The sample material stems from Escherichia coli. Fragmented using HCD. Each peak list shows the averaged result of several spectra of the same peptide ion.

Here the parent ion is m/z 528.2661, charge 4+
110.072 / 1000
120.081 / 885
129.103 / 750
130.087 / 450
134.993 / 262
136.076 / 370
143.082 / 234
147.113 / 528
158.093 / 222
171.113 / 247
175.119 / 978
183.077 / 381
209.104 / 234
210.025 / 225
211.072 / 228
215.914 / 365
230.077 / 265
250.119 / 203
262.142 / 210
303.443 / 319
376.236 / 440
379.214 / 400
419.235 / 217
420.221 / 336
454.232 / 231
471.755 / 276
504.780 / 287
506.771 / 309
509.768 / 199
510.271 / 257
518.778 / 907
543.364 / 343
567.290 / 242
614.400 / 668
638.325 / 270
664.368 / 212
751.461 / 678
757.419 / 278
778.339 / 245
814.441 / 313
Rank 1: AHGVITASAGN[+0.9840]HAQGVAFSSAR
Probability: 0.60
Marked peaks: 110.072 = H immonium | 120.081 = F immonium | 158.093 = y1-NH3 | 175.119 = y1 | 209.104 = b2 | 420.221 = y4 | 567.290 = y5 | 638.325 = y6